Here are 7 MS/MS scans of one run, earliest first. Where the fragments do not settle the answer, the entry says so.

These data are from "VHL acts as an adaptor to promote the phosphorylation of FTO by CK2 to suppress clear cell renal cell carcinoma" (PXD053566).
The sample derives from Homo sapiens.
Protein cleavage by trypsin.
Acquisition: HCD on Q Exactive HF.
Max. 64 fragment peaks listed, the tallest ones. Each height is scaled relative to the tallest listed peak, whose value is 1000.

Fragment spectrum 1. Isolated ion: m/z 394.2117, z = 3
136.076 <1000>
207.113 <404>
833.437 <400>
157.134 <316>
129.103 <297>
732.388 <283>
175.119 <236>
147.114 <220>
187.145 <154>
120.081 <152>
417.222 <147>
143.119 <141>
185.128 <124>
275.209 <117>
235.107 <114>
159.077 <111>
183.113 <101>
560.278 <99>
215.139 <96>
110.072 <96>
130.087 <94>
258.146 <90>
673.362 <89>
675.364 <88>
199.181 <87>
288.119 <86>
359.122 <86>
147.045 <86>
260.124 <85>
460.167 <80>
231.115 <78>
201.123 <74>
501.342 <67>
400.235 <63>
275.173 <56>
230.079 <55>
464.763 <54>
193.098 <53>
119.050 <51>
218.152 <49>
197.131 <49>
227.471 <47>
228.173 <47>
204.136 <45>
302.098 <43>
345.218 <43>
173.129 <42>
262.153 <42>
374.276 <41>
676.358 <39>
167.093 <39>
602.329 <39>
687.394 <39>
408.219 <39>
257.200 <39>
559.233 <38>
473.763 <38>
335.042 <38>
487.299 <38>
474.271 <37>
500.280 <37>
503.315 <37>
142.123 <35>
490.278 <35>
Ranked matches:
1. YALTGD(cam)EVKK [favoured]
2. YALTGDE(cam)VKK [outside chance]
The peaks do not settle the modification site.
Peak identities for the first candidate: 136.08 = Imm-Y, 207.11 = a2, 833.44 = y7, 157.13 = internal AL-CO, 129.10 = y1-H2O, 732.39 = y6, 147.11 = y1, 187.15 = internal LT-CO, 417.22 = y7^2+, 185.13 = internal AL, 275.21 = y2, 235.11 = b2, 159.08 = internal TG, 215.14 = internal LT, 130.09 = y1-NH3, 675.36 = y5, 359.12 = internal GD(cam)E, 460.17 = internal TGD(cam)E, 230.08 = internal GD(cam), 464.76 = y8-H2O^2+, 302.10 = internal D(cam)E, 374.28 = y3, 408.22 = y7-H2O^2+, 473.76 = y8^2+, 500.28 = y9-H2O^2+, 503.32 = y4

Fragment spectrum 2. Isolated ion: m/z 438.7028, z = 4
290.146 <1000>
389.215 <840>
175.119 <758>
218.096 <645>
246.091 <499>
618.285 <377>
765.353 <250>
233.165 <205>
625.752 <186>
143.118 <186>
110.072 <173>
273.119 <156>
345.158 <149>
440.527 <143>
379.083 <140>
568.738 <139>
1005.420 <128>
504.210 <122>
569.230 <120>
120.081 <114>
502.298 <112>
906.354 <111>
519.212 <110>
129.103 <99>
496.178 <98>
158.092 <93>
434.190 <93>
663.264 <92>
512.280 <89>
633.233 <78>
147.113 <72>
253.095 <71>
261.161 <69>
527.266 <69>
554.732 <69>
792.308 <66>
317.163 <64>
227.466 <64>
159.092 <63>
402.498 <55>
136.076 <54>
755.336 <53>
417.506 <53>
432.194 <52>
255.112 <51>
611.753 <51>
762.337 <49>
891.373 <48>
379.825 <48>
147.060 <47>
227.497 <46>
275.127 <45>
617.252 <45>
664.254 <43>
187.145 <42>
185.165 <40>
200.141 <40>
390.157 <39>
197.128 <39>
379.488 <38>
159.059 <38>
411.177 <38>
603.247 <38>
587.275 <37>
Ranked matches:
1. (carb)-MAVSWHHDENLVDR [probable]
Peak identities: 290.15 = y2, 389.22 = y3, 175.12 = y1, 218.10 = a2, 246.09 = b2, 625.75 = b10^2+, 110.07 = Imm-H, 273.12 = y2-NH3, 345.16 = b3, 568.74 = b9^2+, 504.21 = b8^2+, 502.30 = y4, 496.18 = internal HDEN, 158.09 = y1-NH3, 253.10 = internal HD, 317.16 = a3, 159.09 = Imm-W, 755.34 = b6, 417.51 = b10^3+, 432.19 = b4, 379.83 = b9^3+ isotope, 147.06 = a1, 275.13 = internal HH, 617.25 = b10-NH3^2+, 379.49 = b9^3+, 411.18 = internal SWH

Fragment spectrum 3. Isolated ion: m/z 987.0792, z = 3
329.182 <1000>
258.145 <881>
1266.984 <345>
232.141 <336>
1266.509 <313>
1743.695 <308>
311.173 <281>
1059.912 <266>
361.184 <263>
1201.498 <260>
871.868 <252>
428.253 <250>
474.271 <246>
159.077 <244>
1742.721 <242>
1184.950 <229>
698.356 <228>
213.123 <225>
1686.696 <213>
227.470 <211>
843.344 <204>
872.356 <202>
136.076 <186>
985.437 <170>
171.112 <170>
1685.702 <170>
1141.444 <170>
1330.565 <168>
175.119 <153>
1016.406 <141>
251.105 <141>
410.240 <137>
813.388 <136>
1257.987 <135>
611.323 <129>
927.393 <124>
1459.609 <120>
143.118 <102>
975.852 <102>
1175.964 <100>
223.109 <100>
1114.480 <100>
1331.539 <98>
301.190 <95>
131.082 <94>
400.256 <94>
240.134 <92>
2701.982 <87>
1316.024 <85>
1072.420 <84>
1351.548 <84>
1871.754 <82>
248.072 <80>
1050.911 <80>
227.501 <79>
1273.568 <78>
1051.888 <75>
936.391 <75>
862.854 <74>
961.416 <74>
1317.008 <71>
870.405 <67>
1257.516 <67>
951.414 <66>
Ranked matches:
1. SAVAVYSYSC(cam)EGPEEESED(cam)DSHLEGR [uncertain]
2. SAVAVYSYSC(cam)EGPEEESEDD(cam)SHLEGR [outside chance]
The peaks do not settle the modification site.
Peak identities for the first candidate: 329.18 = b4, 258.15 = b3, 232.14 = y2, 1266.51 = y21^2+, 311.17 = b4-H2O, 1059.91 = y18^2+, 361.18 = y3, 1201.50 = y10, 871.87 = y15^2+, 428.25 = b5, 474.27 = y4, 159.08 = b2, 1742.72 = y15, 1184.95 = y20^2+, 698.36 = y6, 1686.70 = y14 isotope, 843.34 = y14^2+, 136.08 = Imm-Y, 985.44 = y8, 171.11 = internal AV, 1685.70 = y14, 1141.44 = y19^2+, 1330.57 = y11, 175.12 = y1, 1016.41 = y17^2+, 251.11 = internal YS, 410.24 = b5-H2O, 813.39 = y7, 1257.99 = y21-NH3^2+, 611.32 = y5, 927.39 = y16-H2O^2+, 1459.61 = y12, 143.12 = internal AV-CO, 1175.96 = y20-H2O^2+, 223.11 = internal YS-CO, 1114.48 = y9, 301.19 = a4, 131.08 = a2, 400.26 = a5, 240.13 = b3-H2O, 1316.02 = y22^2+, 1351.55 = y23^2+, 1871.75 = y16, 248.07 = internal SC(cam), 1050.91 = y18-H2O^2+, 936.39 = y16^2+, 862.85 = y15-H2O^2+

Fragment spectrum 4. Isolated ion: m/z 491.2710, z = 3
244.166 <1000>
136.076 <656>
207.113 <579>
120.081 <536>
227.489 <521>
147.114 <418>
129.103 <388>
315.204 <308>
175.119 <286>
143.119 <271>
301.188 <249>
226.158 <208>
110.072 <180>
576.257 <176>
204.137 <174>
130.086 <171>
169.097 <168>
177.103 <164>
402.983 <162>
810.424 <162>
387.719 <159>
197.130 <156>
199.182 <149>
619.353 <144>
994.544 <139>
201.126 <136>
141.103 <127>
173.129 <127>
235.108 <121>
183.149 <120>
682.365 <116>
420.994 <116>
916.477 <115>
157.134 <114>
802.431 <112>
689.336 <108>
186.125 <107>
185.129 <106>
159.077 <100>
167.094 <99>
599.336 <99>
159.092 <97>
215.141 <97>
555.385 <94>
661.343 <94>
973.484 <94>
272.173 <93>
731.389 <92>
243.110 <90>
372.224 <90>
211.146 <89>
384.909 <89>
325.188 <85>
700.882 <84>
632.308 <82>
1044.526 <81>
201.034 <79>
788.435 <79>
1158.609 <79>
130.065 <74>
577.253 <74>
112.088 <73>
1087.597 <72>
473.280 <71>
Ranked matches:
1. AYFH(cam)LLNQIAPK [favoured]
Peak identities: 244.17 = y2, 136.08 = Imm-Y, 207.11 = a2, 120.08 = Imm-F, 147.11 = y1, 129.10 = y1-H2O, 315.20 = y3, 110.07 = Imm-H, 576.26 = b4, 130.09 = y1-NH3, 169.10 = internal AP, 619.35 = y10^2+, 141.10 = internal AP-CO, 235.11 = b2, 916.48 = b7, 157.13 = internal IA-CO, 802.43 = b6, 689.34 = b5, 185.13 = internal IA, 661.34 = a5, 243.11 = internal NQ, 700.88 = y11^2+, 1044.53 = b8

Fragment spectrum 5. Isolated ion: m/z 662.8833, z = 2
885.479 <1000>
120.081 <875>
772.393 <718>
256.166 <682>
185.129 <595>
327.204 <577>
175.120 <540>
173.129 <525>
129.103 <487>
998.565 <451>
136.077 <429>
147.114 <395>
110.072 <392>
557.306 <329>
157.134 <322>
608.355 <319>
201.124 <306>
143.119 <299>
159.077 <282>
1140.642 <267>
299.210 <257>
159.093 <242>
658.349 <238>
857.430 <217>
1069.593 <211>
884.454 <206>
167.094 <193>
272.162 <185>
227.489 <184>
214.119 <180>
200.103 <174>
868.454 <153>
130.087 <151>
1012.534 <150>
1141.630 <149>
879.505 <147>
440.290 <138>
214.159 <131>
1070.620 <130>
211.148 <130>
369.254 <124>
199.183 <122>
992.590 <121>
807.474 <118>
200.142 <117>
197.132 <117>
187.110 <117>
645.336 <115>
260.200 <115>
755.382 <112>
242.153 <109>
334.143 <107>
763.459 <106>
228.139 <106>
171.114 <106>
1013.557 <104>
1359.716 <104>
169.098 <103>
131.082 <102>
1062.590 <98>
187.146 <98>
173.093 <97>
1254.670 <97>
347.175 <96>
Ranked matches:
1. IAAAILNTPD(cam)LR [favoured]
Peak identities: 885.48 = y7, 772.39 = y6, 256.17 = b3, 185.13 = b2, 327.20 = b4, 175.12 = y1, 998.57 = y8, 557.31 = y4, 157.13 = a2, 1140.64 = y10, 299.21 = a4, 658.35 = y5, 1069.59 = y9, 214.12 = internal AAA, 868.45 = y7-NH3, 440.29 = b5

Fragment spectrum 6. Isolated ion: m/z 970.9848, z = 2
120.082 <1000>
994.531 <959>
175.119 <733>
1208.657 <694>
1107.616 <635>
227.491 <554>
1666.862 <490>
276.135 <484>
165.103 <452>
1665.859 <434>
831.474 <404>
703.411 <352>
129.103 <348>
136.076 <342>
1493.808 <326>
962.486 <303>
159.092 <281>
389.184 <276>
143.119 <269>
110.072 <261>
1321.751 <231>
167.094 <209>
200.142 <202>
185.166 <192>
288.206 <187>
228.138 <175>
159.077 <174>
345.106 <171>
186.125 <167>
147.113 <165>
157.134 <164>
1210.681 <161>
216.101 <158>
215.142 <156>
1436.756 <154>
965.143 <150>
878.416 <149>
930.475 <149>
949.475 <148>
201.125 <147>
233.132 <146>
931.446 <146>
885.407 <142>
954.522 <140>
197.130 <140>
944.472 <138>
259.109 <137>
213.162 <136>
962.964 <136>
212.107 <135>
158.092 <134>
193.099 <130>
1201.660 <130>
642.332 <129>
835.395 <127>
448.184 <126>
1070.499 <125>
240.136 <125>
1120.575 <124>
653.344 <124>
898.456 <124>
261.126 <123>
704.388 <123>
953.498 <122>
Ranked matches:
1. FQD(cam)GDLTLYQSNTILR [favoured]
Peak identities: 120.08 = Imm-F, 994.53 = y8, 175.12 = y1, 1208.66 = y10, 1107.62 = y9, 1666.86 = y14 isotope, 276.14 = b2, 1665.86 = y14, 831.47 = y7, 703.41 = y6, 136.08 = Imm-Y, 1493.81 = y13, 962.49 = precursor-NH3^2+, 1321.75 = y11, 288.21 = y2, 345.11 = internal D(cam)GD, 259.11 = b2-NH3, 158.09 = y1-NH3, 448.18 = b3

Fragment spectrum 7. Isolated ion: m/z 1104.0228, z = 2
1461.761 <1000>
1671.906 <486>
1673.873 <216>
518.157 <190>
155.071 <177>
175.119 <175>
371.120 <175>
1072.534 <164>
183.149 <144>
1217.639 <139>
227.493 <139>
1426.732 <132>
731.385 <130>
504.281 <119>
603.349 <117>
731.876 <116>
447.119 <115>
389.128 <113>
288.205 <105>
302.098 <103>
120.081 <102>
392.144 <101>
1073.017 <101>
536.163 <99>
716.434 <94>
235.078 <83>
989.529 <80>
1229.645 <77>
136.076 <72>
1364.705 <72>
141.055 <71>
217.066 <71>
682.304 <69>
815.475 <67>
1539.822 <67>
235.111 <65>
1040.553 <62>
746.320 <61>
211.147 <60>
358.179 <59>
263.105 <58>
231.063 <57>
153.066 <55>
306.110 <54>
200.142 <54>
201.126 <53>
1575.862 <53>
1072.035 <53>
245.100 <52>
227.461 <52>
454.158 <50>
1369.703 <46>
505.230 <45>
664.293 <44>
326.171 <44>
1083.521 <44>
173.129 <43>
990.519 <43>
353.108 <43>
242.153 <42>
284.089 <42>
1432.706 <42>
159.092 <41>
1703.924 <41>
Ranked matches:
1. DDASM(ox)PLPFDLTD(cam)IVSELR [favoured]
Peak identities: 1461.76 = y12, 1671.91 = y14, 518.16 = b5-H2O, 175.12 = y1, 371.12 = b4-H2O, 183.15 = internal PL-CO, 1217.64 = y10, 731.39 = y12^2+, 504.28 = y4, 603.35 = y5, 389.13 = b4, 288.21 = y2, 302.10 = b3, 120.08 = Imm-F, 536.16 = b5, 716.43 = y6, 989.53 = y8, 1364.71 = y11, 682.30 = b7-CH4SO, 211.15 = internal PL, 358.18 = internal M(ox)PL, 263.11 = internal FD, 231.06 = b2, 306.11 = internal ASM(ox), 1072.04 = precursor-CH4SO^2+, 284.09 = b3-H2O